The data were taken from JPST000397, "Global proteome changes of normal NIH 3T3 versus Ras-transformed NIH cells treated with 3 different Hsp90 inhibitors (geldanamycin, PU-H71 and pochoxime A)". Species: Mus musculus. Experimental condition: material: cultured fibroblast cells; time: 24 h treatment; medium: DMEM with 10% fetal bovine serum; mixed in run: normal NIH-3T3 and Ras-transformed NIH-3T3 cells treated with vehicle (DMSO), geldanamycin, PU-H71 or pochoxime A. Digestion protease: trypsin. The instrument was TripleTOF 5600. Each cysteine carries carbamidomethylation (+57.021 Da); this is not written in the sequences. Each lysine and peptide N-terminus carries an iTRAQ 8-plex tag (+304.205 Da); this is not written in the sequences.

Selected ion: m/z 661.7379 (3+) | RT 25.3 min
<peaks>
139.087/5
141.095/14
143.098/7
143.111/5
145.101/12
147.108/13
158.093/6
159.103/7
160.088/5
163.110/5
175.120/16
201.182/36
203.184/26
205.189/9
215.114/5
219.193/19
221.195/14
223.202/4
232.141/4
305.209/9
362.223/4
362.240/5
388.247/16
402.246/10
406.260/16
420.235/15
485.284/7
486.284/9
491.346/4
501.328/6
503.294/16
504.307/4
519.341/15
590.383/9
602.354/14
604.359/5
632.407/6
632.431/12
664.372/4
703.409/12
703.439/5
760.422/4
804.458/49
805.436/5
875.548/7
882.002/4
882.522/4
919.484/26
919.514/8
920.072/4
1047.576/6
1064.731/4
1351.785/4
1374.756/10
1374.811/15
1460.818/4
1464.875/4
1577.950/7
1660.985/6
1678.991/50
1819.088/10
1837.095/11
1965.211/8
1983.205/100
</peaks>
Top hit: TLLKDTTVTGLGR [99%]
Molecular formula: C73[13C]14H155N23[15N]2O26 | Mass error: -3.4 ppm | Intensity explained: 45% | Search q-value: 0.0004 | Source protein: Trifunctional enzyme subunit alpha, mitochondrial (Hadha, Q8BMS1) | Observed mass: 1982.192 Da
Peak labels: 158.09 = y1-17, 175.12 = y1, 215.11 = y2-17, 232.14 = y2, 402.25 = y4, 406.26 = b1, 485.28 = y5-18, 491.35 = a2, 501.33 = b2-18, 503.29 = y5, 519.34 = b2, 590.38 = b5^2, 602.35 = y6, 632.43 = b3, 703.41 = y7, 804.46 = y8, 919.48 = y9, 1064.73 = b4, 1351.79 = y10, 1464.88 = y11, 1577.95 = y12, 1983.21 = precursor